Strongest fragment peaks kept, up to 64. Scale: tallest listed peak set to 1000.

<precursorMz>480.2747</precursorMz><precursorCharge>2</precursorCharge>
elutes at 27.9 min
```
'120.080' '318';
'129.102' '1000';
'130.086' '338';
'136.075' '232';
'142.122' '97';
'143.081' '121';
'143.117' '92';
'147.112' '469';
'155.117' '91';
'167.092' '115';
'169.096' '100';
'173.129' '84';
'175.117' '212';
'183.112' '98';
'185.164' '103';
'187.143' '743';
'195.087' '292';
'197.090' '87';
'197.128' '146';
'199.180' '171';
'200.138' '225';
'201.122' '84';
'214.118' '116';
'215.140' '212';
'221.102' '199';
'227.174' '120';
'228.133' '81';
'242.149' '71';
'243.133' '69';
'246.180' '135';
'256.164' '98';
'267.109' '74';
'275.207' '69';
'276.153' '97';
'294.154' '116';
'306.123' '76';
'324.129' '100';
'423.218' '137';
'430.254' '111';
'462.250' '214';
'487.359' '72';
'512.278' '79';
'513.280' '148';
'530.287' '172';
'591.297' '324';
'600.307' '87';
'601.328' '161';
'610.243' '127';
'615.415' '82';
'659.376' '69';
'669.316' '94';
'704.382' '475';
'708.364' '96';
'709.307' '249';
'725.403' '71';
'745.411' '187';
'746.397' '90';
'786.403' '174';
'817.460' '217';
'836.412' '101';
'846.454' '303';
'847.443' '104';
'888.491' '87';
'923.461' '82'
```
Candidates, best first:
* AAILESVEK (99%)
Chemical formula: C42H74N10O15
Explained intensity: 31%
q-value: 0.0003
Protein match: Serine/threonine-protein kinase par-1 (par-1, Q9TW45)
Location: 460-468
Organism: Caenorhabditis elegans
Observed mass: 958.535 Da
Peak annotations: [(147.112, "y1"), (276.153, "y2"), (462.250, "y4"), (591.297, "y5"), (704.382, "y6"), (817.460, "y7"), (888.491, "y8"), (143.081, "b2"), (256.164, "b3"), (129.102, "y1-H2O"), (130.086, "y1-NH3")]

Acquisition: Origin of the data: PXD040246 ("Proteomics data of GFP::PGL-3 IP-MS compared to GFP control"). The specimen is from Caenorhabditis elegans. Conditions of this sample: material: embryos; treatment: heat stress (26 °C); extract: GFP-Trap immunoprecipitation. enzyme=trypsin. Setup: Orbitrap Exploris 480, HCD.